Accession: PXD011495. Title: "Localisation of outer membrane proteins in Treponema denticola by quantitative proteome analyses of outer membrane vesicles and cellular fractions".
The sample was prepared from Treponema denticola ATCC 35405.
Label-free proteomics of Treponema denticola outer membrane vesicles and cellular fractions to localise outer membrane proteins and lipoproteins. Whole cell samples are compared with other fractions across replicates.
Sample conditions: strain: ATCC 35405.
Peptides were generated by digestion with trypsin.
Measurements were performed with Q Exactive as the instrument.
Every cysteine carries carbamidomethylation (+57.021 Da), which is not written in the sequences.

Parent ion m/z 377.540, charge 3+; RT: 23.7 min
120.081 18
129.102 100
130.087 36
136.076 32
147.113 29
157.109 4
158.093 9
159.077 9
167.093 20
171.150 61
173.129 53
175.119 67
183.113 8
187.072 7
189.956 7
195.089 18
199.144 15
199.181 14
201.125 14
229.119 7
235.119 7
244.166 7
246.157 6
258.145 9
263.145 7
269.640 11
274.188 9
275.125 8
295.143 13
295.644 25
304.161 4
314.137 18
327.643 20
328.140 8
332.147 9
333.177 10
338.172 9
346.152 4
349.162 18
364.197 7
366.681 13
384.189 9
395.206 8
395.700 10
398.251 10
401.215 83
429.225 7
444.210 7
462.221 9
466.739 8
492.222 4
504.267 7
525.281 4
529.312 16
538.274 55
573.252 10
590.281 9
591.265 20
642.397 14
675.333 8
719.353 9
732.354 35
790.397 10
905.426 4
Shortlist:
1) VVSIGHHPER: 0.99
Chemical formula: C49H79N17O14; Matched intensity: 38%; Bond coverage: 7 of 9; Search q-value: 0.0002; Source protein: Cytidylyltransferase domain protein (TDE_1917, Q73LE8); Residues: 819-828; Protein's organism: Treponema denticola; Order taken from the database: S3-I4
Identified fragments:
| m/z | ion |
|---|---|
| 157.109 | y1-H2O |
| 158.093 | y1-NH3 |
| 171.150 | a2 |
| 175.119 | y1 |
| 199.144 | b2 |
| 258.145 | int(SIG) |
| 269.640 | y4++ |
| 304.161 | y2 |
| 332.147 | int(GHH) |
| 338.172 | y5++ |
| 366.681 | y6++ |
| 384.189 | y3-NH3 |
| 395.206 | int(SIGH) |
| 401.215 | y3 |
| 466.739 | y8++ |
| 538.274 | y4 |
| 675.333 | y5 |
| 732.354 | y6 |